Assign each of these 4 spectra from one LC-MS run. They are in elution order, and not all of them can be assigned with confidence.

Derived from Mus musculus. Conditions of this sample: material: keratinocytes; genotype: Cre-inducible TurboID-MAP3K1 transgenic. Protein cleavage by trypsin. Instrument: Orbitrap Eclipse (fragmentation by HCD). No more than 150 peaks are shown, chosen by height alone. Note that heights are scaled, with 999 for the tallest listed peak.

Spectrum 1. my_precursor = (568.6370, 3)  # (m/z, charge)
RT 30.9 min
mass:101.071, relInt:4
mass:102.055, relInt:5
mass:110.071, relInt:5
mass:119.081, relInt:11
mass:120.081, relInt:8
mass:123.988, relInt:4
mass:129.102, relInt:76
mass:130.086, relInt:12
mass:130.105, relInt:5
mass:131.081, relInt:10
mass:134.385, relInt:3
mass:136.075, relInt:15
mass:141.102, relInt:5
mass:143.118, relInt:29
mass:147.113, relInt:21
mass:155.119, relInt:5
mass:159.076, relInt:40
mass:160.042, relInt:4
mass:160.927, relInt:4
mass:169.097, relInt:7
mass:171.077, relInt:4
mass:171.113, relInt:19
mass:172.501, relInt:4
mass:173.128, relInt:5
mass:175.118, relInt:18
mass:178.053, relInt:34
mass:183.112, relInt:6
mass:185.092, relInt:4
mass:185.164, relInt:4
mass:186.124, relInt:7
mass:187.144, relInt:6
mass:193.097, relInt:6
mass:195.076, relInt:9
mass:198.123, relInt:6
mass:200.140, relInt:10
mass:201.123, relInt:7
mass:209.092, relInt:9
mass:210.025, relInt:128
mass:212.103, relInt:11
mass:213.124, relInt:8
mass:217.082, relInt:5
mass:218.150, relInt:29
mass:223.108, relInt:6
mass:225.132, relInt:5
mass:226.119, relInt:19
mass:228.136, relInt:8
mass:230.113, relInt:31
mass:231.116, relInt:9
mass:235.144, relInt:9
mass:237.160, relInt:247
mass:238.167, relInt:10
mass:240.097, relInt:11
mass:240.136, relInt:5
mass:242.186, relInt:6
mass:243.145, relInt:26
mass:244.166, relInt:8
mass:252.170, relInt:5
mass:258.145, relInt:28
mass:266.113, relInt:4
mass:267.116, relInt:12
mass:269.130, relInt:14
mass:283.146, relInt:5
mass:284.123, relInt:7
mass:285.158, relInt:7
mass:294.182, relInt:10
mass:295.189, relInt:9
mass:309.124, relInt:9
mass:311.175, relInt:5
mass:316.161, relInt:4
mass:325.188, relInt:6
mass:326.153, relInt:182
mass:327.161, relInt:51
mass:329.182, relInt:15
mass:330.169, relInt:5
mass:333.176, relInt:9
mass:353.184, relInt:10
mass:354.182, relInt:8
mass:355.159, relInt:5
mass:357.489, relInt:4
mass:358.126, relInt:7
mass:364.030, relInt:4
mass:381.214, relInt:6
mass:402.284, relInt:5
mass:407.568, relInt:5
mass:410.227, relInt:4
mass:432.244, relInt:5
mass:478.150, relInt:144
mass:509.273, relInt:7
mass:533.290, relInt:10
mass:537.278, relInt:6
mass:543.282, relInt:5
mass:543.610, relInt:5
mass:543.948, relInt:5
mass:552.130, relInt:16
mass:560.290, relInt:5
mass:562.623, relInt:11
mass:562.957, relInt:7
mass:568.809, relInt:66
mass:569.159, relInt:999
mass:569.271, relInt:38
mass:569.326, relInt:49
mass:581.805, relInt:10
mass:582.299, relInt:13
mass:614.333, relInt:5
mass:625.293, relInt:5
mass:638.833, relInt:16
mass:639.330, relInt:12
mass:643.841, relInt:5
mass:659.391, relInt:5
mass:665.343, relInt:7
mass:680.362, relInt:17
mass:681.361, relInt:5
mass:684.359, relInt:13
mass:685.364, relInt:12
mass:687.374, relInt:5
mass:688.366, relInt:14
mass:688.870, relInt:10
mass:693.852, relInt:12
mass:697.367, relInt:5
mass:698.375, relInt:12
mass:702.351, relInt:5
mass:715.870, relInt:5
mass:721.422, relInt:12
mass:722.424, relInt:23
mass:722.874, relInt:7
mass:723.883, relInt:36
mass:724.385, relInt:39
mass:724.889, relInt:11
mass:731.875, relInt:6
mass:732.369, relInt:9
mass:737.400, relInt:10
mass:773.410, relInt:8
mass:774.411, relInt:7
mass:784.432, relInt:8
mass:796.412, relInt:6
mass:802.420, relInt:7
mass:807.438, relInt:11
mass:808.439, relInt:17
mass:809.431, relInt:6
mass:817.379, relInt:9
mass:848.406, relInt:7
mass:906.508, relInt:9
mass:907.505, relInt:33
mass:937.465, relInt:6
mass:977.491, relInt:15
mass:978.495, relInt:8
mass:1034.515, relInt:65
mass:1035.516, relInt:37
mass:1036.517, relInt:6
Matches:
- TGVAVNKPAE[Carbamidomethyl]FTVDAK (confidence 0.75)
Peaks accounted for:
y1 +K: 147.113
y2 +A: 218.150
y3 +D: 333.176
y4 +V: 432.244
y5 +T: 533.290
y6 +F: 680.362
y8 +AE[Carbamidomethyl]: 937.465
y9 +P: 1034.515
y10^2 +K: 581.805
y11^2 +N: 638.833
y12^2 +V: 688.366
y13^2 +A: 723.883
y14^2 +V: 773.410
b2 +TG: 159.076
b3 +V: 258.145
b4 +A: 329.182
y1-H2O: 129.102
y1-NH3: 130.086
y2-H2O: 200.140
y2-NH3: 201.123
y7-H2O: 848.406
b3-H2O: 240.136
b4-H2O: 311.175
a2: 131.081
imm F: 120.081
y1-H2O 13C: 130.105
y11^2 13C: 639.330
y6 13C: 681.361
y12^2 13C: 688.870
y13^2 13C: 724.385
y13^2 13C2: 724.889
y9 13C: 1035.516
y9 13C2: 1036.517

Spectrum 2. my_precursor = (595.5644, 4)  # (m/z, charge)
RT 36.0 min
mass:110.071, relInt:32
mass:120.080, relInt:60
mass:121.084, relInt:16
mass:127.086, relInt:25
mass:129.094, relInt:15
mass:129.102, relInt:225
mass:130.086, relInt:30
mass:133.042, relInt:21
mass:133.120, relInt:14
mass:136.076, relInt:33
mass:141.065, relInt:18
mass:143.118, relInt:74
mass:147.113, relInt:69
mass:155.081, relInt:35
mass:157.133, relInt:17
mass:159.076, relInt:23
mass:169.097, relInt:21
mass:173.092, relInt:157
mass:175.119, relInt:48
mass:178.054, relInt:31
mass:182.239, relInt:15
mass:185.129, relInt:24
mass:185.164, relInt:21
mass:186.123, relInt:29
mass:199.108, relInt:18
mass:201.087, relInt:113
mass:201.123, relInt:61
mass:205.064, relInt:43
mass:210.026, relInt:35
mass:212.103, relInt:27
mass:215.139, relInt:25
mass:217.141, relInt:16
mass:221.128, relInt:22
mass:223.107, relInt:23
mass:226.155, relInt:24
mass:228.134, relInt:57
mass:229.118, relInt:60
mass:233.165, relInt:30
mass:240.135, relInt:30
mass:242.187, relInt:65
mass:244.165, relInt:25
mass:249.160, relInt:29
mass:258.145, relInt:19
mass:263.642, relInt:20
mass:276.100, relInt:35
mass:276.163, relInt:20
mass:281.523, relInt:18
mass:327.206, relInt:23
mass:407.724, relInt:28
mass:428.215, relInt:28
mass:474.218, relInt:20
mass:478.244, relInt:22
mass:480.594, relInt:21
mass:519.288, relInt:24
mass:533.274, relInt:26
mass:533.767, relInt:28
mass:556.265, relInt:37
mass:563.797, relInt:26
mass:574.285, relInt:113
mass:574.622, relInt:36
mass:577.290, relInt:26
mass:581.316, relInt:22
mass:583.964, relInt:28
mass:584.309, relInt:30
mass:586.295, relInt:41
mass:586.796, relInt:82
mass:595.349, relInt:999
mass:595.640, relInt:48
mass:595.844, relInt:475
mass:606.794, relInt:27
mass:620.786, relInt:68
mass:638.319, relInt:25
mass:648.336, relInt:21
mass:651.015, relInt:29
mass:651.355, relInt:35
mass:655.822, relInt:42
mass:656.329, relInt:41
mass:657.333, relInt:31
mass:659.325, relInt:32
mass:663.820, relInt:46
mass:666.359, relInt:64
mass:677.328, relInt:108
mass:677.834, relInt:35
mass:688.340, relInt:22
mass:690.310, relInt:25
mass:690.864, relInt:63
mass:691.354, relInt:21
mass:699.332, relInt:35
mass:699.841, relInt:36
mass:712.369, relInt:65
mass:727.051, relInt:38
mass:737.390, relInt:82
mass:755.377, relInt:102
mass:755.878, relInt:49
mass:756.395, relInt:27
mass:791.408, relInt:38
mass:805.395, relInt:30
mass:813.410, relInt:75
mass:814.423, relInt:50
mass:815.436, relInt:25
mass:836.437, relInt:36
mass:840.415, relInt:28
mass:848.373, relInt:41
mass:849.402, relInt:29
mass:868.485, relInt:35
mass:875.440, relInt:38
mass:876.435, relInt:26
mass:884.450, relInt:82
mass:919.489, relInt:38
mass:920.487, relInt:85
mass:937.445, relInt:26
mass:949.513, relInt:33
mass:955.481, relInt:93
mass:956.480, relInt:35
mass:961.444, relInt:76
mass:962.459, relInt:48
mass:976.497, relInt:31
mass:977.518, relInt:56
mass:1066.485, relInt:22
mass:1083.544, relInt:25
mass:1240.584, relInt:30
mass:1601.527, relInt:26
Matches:
- AEVQKLQALANEQAATAHEVEK at M+1 (confidence 0.99)
Elemental formula: C101H168N30O36 | Cleavages seen: 13 of 21 | Protein's organism: Mus musculus
Peaks accounted for:
y1 +K: 147.113
y6: 712.369
y7 +T: 813.410
y8 +A: 884.450
y9 +A: 955.481
y9^2: 478.244
y10 +Q: 1083.544
y11^2 +E: 606.794
y12^2 +N: 663.820
y13^2 +A: 699.332
y15^2 +AL: 791.408
y18^3 +KLQ: 651.015
b2 +AE: 201.087
b4 +VQ: 428.215
b8: 868.485
y1-H2O: 129.102
y1-NH3: 130.086
y2-H2O: 258.145
y10-H2O^2: 533.274
y10-NH3^2: 533.767
a2: 173.092
imm H: 110.071
y18^3 13C: 651.355
y9 13C: 956.480

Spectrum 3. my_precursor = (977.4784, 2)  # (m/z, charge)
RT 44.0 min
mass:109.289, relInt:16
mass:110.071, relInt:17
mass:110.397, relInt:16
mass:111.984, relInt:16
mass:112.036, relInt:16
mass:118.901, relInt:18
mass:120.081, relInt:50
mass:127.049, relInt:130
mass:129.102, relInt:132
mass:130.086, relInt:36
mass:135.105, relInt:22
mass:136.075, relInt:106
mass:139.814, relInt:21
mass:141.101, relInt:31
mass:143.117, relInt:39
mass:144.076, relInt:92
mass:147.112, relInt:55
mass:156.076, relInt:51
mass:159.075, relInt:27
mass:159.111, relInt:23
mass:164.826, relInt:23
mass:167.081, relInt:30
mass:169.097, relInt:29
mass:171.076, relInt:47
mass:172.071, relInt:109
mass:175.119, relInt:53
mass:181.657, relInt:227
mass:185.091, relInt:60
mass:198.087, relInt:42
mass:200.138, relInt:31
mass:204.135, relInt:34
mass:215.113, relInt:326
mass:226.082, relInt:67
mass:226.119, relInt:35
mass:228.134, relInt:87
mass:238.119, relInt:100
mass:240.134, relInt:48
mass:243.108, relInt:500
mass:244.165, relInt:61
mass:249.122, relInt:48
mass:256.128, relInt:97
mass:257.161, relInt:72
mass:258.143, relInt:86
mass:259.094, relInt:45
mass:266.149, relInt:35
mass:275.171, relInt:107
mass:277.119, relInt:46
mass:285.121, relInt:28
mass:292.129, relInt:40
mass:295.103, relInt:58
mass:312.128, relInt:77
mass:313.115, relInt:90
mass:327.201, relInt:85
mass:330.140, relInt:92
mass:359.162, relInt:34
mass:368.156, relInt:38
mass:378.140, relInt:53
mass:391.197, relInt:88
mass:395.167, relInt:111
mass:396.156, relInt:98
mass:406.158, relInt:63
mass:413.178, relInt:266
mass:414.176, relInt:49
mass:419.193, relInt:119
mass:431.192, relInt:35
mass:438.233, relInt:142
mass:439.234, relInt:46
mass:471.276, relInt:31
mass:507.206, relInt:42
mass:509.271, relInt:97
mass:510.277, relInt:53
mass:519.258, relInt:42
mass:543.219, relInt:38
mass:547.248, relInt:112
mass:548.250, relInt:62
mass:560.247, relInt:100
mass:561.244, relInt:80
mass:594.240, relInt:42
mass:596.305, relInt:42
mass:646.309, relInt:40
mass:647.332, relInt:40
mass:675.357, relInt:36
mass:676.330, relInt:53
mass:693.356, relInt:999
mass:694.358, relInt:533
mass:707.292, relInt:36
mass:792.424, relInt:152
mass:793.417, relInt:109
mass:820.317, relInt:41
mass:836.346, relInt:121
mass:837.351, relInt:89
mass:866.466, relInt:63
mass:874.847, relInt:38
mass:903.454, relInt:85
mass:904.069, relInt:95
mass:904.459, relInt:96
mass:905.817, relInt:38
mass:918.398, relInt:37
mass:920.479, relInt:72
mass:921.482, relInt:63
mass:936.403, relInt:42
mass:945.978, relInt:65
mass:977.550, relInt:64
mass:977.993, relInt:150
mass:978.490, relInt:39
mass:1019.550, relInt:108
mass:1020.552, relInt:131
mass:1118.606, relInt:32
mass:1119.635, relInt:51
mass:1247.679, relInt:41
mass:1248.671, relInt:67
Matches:
- [Carbamidomethyl]-NASTFEEVVQVPSAYQK (confidence 0.90)
Elemental formula: C86H132N22O30 | Cleavages seen: 15 of 16 | Protein's organism: Mus musculus
Peaks accounted for:
y1 +K: 147.112
y2 +Q: 275.171
y3 +Y: 438.233
y4 +A: 509.271
y5 +S: 596.305
y6 +P: 693.356
y7 +V: 792.424
y8 +Q: 920.479
y9 +V: 1019.550
y10 +V: 1118.606
y11 +E: 1247.679
b1 +[Carbamidomethyl]-N: 172.071
b2 +A: 243.108
b3 +S: 330.140
b4 +T: 431.192
b6 +FE: 707.292
b7 +E: 836.346
y1-H2O: 129.102
y1-NH3: 130.086
y2-H2O: 257.161
y2-NH3: 258.143
y6-H2O: 675.357
y6-NH3: 676.330
y8-NH3: 903.454
b2-NH3: 226.082
b3-H2O: 312.128
b3-NH3: 313.115
b4-H2O: 413.178
b5-H2O: 560.247
b8-NH3: 918.398
a1: 144.076
a2: 215.113
AS internal: 159.075
PS-H2O internal: 167.081
PS internal: 185.091
VQ-CO internal: 200.138
VQ internal: 228.134
PSA-H2O internal: 238.119
TF internal: 249.122
PSA internal: 256.128
EE internal: 259.094
FE internal: 277.119
YQ internal: 292.129
VVQ internal: 327.201
FEE internal: 406.158
PSAY internal: 419.193
TFEE internal: 507.206
PSAYQ internal: 547.248
imm F: 120.081
imm Y: 136.075
y3 13C: 439.234
y4 13C: 510.277
PSAYQ internal 13C: 548.250
y6 13C: 694.358
b7 13C: 837.351
y8-NH3 13C: 904.459
y8 13C: 921.482
y9 13C: 1020.552

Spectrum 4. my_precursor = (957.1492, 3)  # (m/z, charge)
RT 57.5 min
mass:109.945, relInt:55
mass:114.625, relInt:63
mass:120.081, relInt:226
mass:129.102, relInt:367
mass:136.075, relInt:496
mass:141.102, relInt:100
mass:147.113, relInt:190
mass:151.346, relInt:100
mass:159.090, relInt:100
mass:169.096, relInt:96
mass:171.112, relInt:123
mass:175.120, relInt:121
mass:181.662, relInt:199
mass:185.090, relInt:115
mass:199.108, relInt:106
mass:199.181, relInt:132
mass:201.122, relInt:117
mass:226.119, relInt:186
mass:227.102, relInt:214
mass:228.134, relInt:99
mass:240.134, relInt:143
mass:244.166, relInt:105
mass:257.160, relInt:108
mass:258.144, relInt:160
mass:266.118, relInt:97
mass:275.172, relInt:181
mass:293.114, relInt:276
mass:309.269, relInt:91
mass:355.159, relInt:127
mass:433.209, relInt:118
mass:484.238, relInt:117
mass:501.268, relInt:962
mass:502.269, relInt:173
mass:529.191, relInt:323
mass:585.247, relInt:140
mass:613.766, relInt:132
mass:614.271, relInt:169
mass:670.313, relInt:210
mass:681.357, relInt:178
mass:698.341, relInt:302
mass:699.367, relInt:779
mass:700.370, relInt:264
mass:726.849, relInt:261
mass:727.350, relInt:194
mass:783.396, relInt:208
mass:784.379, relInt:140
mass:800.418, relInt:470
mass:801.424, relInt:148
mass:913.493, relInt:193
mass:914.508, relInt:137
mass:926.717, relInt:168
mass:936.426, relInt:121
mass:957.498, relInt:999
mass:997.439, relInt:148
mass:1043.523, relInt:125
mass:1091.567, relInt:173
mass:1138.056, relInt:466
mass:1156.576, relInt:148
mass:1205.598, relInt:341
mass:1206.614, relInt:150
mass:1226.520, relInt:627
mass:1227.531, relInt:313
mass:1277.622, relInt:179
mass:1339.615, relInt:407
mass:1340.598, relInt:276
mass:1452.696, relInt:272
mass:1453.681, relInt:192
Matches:
- [Formyl]-SKPEDLPSDNDILIVYELTPTPEQK (confidence 0.55)
- S[Formyl]KPEDLPSDNDILIVYELTPTPEQK (confidence 0.25)
Localization is not certain.
Protein's organism: Mus musculus
Peaks accounted for for the first candidate:
y1 +K: 147.113
y2 +Q: 275.172
y4 +PE: 501.268
y6 +PT: 699.367
y7 +T: 800.418
y8 +L: 913.493
y10 +YE: 1205.598
b5: 585.247
b6 +L: 698.341
b9 +PSD: 997.439
b11 +ND: 1226.520
b11^2: 613.766
b12 +I: 1339.615
b12^2: 670.313
b13 +L: 1452.696
b13^2: 726.849
b14^2 +I: 783.396
y1-H2O: 129.102
y2-H2O: 257.160
y2-NH3: 258.144
y4-NH3: 484.238
y6-H2O: 681.357
b2-H2O: 226.119
b2-NH3: 227.102
b8-NH3^2: 433.209
TP-CO internal: 171.112
TP internal: 199.108
YE internal: 293.114
PSDND internal: 529.191
imm Y: 136.075
y4 13C: 502.269
b11^2 13C: 614.271
y6 13C: 700.370
b13^2 13C: 727.350
y7 13C: 801.424
b11 13C: 1227.531